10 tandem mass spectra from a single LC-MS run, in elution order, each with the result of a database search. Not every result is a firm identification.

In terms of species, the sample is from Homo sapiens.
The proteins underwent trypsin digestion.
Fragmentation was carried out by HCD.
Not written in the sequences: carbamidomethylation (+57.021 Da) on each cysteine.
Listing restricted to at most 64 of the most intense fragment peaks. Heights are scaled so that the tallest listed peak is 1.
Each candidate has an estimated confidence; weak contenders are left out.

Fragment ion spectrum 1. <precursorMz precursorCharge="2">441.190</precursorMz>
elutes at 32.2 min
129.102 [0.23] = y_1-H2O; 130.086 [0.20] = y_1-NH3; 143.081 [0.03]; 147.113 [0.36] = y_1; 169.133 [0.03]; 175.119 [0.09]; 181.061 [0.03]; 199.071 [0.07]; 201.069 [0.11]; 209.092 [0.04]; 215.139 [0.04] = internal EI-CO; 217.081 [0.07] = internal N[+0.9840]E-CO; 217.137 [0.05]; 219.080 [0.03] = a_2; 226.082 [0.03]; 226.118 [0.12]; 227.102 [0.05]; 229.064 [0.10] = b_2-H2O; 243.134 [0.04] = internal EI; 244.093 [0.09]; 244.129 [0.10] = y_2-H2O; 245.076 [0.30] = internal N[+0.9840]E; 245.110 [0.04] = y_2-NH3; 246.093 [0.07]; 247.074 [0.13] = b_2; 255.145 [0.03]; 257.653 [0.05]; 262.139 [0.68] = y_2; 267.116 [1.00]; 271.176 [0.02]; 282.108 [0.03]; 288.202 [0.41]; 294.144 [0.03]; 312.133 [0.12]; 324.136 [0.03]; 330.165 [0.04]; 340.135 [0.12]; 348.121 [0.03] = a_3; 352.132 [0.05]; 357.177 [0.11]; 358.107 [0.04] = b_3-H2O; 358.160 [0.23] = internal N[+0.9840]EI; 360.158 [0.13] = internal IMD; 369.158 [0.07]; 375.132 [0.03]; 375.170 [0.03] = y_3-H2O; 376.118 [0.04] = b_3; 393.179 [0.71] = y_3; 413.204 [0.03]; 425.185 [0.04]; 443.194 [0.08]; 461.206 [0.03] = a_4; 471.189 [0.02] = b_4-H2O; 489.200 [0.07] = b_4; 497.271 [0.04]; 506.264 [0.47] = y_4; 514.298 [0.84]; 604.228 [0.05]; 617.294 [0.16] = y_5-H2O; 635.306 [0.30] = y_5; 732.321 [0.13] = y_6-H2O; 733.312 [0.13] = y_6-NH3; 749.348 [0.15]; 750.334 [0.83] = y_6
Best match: MN[+0.9840]EIMDK
Probability: 99%
Elemental formula: C35H60N8O14S2; Intensity explained: 57%; Taxon: Homo sapiens

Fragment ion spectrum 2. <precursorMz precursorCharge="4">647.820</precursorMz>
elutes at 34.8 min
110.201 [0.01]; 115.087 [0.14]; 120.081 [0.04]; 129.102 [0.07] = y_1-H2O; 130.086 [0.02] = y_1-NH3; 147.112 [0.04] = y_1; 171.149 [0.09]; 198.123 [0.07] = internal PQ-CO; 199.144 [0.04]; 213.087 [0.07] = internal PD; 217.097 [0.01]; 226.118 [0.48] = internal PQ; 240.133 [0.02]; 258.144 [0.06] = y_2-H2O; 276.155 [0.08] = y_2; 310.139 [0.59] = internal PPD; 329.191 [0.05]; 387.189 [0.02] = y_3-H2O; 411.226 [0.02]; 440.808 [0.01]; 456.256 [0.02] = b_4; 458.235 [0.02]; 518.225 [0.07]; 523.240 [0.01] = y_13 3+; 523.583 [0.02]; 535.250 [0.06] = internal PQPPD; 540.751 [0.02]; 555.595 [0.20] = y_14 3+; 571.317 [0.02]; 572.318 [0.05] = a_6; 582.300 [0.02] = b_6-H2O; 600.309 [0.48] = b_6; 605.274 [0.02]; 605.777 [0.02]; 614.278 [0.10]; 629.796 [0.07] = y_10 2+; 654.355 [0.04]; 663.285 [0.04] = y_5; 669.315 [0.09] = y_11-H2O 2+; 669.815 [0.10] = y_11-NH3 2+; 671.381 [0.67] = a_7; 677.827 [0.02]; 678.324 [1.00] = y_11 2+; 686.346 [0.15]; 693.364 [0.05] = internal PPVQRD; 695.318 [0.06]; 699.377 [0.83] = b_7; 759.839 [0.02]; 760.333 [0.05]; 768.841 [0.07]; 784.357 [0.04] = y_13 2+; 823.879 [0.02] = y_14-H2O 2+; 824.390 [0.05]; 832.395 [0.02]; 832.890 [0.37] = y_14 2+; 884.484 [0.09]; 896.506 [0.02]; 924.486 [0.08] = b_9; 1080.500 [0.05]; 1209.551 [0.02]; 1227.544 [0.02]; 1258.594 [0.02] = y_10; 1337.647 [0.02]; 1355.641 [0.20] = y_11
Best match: RAVESGVPQPPDPPVQRDEEEEK
Probability: 90%
Elemental formula: C109H174N32O41; Intensity explained: 81%; Taxon: Homo sapiens

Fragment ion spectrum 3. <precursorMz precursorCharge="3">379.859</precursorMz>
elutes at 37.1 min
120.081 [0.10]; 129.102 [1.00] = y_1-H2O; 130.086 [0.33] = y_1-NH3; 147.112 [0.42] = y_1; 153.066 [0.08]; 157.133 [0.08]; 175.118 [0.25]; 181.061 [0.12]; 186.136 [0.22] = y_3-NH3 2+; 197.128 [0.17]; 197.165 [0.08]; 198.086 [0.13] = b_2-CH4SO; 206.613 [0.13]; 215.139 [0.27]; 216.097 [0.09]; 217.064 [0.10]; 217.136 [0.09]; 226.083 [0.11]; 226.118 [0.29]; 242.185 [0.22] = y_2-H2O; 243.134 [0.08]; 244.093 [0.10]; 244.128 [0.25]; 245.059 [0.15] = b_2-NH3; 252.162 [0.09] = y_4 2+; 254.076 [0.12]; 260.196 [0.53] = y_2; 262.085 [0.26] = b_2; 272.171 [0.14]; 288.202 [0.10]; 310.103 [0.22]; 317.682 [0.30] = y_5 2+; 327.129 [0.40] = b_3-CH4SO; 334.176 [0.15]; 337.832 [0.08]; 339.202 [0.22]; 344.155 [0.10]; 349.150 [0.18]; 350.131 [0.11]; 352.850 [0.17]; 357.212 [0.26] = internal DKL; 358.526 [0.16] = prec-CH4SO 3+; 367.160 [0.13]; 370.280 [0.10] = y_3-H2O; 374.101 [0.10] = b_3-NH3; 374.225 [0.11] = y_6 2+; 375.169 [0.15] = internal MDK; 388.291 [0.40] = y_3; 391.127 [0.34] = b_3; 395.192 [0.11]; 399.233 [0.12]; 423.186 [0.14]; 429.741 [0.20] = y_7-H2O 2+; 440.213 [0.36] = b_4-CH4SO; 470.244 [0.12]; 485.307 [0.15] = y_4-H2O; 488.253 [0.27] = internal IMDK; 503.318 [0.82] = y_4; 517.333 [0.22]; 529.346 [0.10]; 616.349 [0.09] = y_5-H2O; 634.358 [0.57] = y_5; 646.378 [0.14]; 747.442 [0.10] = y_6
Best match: M[+15.9949]NEIMDKLK
Probability: 99%
Elemental formula: C47H84N12O16S2; Intensity explained: 62%; Taxon: Homo sapiens

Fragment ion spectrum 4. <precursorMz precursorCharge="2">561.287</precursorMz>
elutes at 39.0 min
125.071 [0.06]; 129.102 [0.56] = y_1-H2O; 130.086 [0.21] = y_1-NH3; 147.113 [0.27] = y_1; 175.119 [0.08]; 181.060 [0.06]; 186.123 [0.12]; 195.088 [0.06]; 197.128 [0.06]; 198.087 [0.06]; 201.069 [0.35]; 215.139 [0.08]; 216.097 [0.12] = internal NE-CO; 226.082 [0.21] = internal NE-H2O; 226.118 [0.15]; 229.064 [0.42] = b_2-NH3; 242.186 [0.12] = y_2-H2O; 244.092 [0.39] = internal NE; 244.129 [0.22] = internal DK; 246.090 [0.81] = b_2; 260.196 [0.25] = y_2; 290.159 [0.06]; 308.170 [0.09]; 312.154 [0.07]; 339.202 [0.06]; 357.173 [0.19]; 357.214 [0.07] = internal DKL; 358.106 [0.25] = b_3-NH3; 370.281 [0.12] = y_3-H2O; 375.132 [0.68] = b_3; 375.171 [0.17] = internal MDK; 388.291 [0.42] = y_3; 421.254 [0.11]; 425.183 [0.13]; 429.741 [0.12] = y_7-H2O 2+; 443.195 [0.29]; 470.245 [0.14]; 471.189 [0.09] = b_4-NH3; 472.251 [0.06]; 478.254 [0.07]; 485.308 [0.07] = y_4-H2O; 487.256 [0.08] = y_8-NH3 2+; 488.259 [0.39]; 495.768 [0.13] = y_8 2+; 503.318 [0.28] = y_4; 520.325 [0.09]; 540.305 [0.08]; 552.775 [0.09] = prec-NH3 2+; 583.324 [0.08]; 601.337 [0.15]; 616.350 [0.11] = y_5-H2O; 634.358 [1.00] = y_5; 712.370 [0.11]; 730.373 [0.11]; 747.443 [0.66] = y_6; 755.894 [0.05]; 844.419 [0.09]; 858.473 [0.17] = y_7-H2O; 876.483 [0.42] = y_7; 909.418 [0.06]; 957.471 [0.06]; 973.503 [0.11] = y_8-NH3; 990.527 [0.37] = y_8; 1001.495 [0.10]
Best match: MNEIMDKLK
Probability: 99%
Elemental formula: C47H84N12O15S2; Intensity explained: 71%; Taxon: Homo sapiens

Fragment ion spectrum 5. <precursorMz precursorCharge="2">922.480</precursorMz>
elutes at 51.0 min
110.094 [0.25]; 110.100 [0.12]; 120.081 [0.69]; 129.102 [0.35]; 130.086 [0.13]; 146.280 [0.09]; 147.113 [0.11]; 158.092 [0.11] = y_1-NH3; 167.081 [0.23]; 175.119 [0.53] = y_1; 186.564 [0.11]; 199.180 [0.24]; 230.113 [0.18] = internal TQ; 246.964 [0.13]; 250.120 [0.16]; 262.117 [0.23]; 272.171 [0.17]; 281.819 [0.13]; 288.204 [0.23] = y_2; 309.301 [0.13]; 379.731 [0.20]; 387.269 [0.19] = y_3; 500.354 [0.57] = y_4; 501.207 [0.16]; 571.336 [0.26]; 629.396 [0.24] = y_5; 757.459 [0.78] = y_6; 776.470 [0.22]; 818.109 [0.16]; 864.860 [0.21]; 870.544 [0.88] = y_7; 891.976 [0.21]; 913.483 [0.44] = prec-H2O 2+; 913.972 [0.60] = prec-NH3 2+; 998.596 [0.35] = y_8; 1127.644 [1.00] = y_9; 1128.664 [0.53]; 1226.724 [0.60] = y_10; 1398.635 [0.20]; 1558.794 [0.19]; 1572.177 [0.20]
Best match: [+43.0058]-KGTQCVEQIQELVLR
Probability: 90%
Elemental formula: C77H134N24O26S; Intensity explained: 54%; Taxon: Homo sapiens

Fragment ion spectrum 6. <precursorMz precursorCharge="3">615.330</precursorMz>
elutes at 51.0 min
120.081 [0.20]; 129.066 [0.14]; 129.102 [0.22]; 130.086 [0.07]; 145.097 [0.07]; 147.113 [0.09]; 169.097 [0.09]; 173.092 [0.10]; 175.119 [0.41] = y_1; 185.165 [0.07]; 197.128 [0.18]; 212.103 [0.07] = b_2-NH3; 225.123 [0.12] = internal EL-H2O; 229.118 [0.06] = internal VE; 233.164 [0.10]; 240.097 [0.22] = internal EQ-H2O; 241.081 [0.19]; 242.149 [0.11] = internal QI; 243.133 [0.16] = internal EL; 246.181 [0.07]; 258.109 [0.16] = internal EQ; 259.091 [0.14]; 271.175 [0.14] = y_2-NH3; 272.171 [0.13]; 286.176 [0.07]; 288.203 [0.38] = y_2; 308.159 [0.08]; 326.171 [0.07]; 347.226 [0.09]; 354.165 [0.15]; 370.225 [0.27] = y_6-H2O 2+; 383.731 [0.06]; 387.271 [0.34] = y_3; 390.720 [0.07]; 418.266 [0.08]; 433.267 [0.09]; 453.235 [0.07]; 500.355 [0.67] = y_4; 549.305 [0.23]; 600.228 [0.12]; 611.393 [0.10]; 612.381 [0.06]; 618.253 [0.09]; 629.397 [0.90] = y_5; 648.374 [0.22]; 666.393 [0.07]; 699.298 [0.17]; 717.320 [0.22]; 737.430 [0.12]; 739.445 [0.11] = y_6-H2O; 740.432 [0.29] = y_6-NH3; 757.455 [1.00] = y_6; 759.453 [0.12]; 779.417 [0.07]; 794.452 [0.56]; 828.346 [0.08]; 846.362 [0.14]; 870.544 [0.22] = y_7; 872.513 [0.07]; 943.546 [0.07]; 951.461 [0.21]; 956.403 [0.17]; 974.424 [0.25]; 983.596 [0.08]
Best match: [+43.0058]-KGTQCVEQIQELVLR
Probability: 99%
Elemental formula: C77H134N24O26S; Intensity explained: 49%; Taxon: Homo sapiens

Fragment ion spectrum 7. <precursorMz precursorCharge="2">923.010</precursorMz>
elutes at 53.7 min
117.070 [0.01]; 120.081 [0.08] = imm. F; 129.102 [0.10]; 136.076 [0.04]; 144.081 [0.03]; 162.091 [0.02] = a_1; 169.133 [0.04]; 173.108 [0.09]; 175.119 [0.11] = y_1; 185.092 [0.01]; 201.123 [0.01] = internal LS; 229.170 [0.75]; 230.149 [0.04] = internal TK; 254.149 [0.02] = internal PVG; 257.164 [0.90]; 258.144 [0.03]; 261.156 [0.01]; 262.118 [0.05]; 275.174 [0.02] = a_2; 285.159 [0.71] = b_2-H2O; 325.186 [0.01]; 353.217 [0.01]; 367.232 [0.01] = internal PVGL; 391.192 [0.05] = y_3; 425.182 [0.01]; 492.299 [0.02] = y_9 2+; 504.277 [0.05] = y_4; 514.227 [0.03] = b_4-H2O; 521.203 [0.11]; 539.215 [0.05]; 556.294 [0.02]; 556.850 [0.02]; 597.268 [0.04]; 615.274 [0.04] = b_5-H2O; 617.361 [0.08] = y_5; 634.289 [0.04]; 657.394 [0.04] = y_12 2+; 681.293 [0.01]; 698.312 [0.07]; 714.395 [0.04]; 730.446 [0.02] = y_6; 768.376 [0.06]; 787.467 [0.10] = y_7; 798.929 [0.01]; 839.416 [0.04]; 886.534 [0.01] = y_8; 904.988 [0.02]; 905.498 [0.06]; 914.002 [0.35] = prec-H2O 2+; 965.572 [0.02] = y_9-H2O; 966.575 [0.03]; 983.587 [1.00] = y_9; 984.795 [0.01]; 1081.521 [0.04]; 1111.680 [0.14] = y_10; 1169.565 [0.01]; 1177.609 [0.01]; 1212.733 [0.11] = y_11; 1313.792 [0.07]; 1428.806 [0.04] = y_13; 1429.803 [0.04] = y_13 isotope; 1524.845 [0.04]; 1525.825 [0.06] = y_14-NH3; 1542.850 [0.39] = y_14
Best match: [+42.0106]-FLNDTTKPVGLLLSER
Probability: 99%
Elemental formula: C83H137N21O26; Intensity explained: 55%; Taxon: Homo sapiens

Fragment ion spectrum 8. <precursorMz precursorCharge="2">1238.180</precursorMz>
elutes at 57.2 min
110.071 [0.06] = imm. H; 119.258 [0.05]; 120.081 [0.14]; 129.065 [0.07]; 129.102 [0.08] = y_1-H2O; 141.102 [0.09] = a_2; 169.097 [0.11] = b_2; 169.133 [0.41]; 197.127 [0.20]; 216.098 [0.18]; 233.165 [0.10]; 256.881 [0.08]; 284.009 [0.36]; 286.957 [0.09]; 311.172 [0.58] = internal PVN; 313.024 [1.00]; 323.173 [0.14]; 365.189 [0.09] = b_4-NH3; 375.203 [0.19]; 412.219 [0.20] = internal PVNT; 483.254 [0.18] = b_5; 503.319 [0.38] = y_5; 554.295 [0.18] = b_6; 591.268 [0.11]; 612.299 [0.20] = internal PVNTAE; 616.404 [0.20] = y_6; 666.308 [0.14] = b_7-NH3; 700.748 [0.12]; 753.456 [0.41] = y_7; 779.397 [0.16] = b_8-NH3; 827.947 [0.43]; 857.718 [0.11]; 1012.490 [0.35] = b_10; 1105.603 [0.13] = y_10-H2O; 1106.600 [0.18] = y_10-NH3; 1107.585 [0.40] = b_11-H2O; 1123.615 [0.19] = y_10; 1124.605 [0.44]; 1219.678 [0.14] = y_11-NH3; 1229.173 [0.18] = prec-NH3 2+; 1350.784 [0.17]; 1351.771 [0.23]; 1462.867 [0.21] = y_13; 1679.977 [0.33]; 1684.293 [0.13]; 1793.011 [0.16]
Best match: APVNTAELTDLLIQQNHIGSVIK via the M+1 peak
Probability: 40%
Other possibilities: APVNTAELTDLLIQQN[+0.9840]HIGSVIK (25%); APVNTAELTDLLIQ[+0.9840]QNHIGSVIK (15%); APVNTAELTDLLIQQ[+0.9840]NHIGSVIK (5%)
Taxon: Homo sapiens

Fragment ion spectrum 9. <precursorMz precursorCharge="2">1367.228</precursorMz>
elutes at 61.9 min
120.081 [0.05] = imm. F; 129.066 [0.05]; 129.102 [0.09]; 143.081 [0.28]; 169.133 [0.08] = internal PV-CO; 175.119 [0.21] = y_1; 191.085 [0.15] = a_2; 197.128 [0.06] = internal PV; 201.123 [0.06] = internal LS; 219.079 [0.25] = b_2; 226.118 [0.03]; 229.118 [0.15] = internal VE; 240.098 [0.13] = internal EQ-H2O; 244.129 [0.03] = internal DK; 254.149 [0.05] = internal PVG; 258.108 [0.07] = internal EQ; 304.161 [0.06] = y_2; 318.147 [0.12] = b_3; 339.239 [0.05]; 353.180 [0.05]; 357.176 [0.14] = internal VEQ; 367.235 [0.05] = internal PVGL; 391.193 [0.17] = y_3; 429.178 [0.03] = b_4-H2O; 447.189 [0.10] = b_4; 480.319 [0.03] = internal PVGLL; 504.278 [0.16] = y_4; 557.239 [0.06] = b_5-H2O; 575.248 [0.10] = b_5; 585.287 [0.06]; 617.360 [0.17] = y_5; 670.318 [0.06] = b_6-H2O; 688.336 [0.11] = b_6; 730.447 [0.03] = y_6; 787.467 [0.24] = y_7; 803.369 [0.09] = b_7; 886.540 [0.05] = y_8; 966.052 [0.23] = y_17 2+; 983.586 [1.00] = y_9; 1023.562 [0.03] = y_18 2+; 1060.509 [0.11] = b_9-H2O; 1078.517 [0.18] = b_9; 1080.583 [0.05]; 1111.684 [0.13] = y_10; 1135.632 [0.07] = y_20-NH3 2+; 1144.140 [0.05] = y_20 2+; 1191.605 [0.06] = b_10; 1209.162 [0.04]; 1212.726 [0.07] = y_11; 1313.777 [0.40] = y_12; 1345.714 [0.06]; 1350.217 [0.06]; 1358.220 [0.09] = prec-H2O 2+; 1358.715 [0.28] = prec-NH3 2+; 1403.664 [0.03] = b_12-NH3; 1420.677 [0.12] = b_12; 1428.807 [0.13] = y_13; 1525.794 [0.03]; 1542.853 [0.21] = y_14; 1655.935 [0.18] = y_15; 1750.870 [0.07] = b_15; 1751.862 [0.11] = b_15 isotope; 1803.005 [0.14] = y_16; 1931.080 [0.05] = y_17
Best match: SMVEQLDKFLNDTTKPVGLLLSER
Probability: 99%
Elemental formula: C120H201N31O39S; Intensity explained: 89%; Taxon: Homo sapiens

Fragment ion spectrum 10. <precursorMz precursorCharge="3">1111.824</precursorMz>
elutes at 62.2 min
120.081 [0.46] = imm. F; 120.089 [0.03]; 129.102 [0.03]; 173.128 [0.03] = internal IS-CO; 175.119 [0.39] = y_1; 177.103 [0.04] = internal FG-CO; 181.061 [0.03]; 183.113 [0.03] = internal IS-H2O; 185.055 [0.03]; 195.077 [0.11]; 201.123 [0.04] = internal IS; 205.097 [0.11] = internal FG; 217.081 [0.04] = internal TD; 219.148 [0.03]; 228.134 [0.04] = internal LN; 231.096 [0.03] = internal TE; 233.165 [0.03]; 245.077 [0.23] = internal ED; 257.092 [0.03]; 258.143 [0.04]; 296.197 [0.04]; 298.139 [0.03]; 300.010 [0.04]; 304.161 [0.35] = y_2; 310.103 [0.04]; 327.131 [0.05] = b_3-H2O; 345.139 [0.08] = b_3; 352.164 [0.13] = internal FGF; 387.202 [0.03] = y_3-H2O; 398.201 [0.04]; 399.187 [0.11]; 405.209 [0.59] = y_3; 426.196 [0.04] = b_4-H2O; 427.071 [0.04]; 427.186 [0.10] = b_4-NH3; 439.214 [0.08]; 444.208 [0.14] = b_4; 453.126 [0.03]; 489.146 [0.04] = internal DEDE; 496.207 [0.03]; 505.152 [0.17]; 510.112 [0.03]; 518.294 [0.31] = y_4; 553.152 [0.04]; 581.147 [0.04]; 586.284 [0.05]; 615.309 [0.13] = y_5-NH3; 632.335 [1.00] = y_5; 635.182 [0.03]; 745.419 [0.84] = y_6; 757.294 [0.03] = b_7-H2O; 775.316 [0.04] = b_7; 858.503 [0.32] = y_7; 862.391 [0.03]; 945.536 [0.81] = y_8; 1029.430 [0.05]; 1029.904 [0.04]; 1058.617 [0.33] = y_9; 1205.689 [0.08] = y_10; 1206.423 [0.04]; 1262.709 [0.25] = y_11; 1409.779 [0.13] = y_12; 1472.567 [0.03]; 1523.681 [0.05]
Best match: QTDVSEDSNDDMDEDEVFGFISLLNLTER
Probability: 99%
Elemental formula: C139H213N35O58S; Intensity explained: 84%; Taxon: Homo sapiens